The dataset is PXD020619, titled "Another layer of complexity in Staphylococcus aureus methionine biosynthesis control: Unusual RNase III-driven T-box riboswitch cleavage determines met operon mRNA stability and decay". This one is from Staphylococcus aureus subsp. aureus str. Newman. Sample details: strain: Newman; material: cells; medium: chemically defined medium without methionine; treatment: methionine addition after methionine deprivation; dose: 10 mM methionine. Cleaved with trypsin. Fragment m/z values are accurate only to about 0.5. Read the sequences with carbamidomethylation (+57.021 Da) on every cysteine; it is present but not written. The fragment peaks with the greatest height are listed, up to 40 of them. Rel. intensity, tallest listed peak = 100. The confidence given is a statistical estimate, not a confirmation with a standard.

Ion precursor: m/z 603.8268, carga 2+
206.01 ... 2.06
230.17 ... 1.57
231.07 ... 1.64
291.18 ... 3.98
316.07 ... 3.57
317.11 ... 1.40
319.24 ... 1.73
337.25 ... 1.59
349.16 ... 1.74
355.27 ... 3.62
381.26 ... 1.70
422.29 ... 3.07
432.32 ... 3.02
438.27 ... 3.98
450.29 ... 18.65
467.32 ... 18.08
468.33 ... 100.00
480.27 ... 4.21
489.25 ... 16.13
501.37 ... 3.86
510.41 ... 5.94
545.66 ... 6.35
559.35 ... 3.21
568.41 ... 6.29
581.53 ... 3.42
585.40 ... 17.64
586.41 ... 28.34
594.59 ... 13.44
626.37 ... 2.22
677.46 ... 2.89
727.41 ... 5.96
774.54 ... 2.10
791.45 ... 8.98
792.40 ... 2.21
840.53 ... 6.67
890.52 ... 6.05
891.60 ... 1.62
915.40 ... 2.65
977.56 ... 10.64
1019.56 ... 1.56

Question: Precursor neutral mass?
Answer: Neutral mass: 1205.639 Da; formula: (m/z − 1.00728) × 2.

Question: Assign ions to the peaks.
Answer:
y4+	468.33
y4-H2O+	450.29
y9++	489.25
precursor-H2O++	594.59
y9+	977.56
y8+	840.53
y7+	727.41
y7-H2O++	355.27
b5+	581.53
y6+	626.37
b2+	230.17

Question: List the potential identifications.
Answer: TKHLTGTFSSK
Reliability: secure, 99%

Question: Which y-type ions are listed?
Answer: y4, y6, y7, y8 and y9.

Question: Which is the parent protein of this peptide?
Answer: Uncharacterized protein (NWMN_0677, A0A0H3K7H0), residues 49 to 59.

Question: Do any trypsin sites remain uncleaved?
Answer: 1; cleavage was missed after K2.